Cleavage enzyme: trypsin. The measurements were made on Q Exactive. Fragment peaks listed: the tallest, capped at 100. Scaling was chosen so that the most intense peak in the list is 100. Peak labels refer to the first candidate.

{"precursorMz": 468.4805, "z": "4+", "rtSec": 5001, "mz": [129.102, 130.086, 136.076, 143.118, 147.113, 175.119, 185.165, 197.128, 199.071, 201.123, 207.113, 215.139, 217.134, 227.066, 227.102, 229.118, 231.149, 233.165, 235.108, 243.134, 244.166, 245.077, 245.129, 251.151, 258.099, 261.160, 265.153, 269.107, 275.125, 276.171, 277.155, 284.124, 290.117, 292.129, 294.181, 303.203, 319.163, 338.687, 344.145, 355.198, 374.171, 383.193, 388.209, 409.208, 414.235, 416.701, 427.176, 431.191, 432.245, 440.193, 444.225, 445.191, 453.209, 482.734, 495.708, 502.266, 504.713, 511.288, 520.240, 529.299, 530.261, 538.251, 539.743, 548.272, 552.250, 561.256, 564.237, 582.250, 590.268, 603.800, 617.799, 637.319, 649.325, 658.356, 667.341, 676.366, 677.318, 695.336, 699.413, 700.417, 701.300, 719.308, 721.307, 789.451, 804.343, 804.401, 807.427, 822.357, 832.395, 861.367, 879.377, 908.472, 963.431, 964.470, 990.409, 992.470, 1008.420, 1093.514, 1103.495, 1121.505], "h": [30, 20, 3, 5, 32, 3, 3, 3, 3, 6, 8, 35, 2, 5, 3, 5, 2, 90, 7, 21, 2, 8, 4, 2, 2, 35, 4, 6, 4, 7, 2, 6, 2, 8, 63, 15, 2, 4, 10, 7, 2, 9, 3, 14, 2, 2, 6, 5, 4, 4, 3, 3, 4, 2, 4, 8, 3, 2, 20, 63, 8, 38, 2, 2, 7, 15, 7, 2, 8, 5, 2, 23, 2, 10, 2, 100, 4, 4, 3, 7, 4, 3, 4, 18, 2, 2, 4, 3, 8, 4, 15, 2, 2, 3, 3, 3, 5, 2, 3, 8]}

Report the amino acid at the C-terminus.
Lysine (K).

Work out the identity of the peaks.
147.113	y1 +K
294.181	y2 +F
409.208	y3 +D
538.251	y4 +E
637.319	y5 +V
319.163	y5++
807.427	y7 +GL
908.472	y8 +T
243.134	b2 +LE
445.191	b4 +SD
695.336	b6 +LH
832.395	b7 +H
416.701	b7++
963.431	b8 +M
1121.505	b10 +TG
561.256	b10++
617.799	b11++ +L
129.102	y1-H2O
130.086	y1-NH3
276.171	y2-H2O
277.155	y2-NH3
520.240	y4-H2O
1103.495	b10-H2O
552.250	b10-H2O++
215.139	a2
667.341	a6
804.401	a7
1093.514	a10
290.117	int. MTG
344.145	int. VED
388.209	int. LHH
427.176	int. HMTG
453.209	int. SDLH

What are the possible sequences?
LESDLHHMTGLVEDFK
Chance of being right: 0.99
Alternative assignments: none
Likely co-fragmented peptide: FLFPEGVK, 2+, precursor 468.76. Ions: b2 261.160, y3 303.203, y4 432.245, y5 529.299, y6 676.366, y7 789.451